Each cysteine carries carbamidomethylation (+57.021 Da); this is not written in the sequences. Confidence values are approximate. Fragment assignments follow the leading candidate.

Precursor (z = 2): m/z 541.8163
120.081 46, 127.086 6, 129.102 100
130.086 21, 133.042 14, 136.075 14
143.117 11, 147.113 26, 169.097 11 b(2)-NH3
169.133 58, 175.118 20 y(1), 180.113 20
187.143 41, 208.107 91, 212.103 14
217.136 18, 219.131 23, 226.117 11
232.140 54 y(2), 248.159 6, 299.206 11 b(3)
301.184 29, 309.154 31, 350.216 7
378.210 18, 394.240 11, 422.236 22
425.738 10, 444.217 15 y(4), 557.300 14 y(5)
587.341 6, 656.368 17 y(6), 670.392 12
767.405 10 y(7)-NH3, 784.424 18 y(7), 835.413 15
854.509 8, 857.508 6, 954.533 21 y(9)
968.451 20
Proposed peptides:
- KGIQVLPDGR, firm, 99%
Modified residues: none | Elemental formula: C47H83N15O14 | Monoisotopic mass: 1081.6244 Da | Share of listed intensity explained: 21% | Cleavages seen: 7 of 9 | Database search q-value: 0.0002 | Species: Mus musculus | Measured neutral mass: 1081.618 Da

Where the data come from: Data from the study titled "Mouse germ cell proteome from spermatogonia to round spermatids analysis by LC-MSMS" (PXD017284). Species: Mus musculus. The sample: material: male germ cells; fraction: fraction 4. The proteins were cleaved with trypsin. MS2 spectra: HCD, acquired on Q Exactive HF.